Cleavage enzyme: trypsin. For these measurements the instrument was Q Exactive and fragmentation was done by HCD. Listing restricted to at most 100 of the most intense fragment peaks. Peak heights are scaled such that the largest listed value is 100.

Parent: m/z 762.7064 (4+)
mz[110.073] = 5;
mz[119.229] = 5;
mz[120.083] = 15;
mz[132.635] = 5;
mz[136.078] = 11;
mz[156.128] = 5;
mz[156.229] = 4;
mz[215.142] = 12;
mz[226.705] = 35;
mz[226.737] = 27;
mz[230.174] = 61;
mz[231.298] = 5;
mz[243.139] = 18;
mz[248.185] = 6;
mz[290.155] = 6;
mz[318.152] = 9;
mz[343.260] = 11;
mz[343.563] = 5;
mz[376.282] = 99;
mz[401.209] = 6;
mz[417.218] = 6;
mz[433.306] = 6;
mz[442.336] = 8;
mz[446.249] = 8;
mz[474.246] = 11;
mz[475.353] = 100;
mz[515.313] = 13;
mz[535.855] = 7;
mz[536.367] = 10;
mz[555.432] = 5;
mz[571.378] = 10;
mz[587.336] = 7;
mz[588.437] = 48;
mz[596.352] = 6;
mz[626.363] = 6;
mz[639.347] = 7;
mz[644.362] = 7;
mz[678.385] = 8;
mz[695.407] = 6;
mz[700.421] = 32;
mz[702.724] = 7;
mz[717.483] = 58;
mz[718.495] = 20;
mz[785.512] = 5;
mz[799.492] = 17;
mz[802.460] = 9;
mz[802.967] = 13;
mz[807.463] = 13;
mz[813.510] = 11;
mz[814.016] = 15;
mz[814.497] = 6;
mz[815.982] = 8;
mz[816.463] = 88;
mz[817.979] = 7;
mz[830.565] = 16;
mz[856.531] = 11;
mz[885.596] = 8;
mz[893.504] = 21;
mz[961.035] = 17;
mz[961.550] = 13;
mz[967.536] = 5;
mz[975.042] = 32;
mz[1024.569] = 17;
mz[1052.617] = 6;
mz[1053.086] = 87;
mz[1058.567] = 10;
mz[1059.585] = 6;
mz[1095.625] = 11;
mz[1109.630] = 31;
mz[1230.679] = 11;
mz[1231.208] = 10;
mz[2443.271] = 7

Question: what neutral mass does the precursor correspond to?
With 1.00728 as the proton mass, (m/z − 1.00728) × 4 = 3046.796 Da.

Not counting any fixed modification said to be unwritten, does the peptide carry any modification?
Yes, the peptide is modified: a TMT 6/10/11-plex tag on the N-terminus, a TMT 6/10/11-plex tag on K11 and a TMT 6/10/11-plex tag on K22.

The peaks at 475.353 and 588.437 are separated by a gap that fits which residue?
That is a gap of 113.084, so it matches leucine or isoleucine (L/I) (residue mass 113.084).

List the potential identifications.
[TMT6plex]-LVEEVGSDSEK[TMT6plex]PGYVGLIELVK[TMT6plex]
Match probability: 0.99

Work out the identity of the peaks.
136.078 = Imm-Y | 215.142 = internal IE-CO | 230.174 = tag ion | 243.139 = internal IE | 318.152 = internal PGY | 343.260 = b1+ | 376.282 = y1+ | 417.218 = internal PGYV | 442.336 = b2+ | 474.246 = internal PGYVG | 475.353 = y2+ | 571.378 = b3+ | 587.336 = internal PGYVGL | 588.437 = y3+ | 700.421 = b4+ | 717.483 = y4+ | 718.495 = y4+ 13C | 799.492 = b5+ | 807.463 = b11-H2O++ | 816.463 = b11++ | 830.565 = y5+ | 856.531 = b6+ | 893.504 = b13++ | 975.042 = b14++ | 1024.569 = b15++ | 1053.086 = b16++ | 1058.567 = b8+ | 1059.585 = b8+ 13C | 1109.630 = b17++ | 1230.679 = b19++

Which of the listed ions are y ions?
y1, y2, y3, y4 and y5.

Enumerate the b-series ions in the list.
b1, b2, b3, b4, b5, b6, b8, b11, b13, b14, b15, b16, b17 and b19.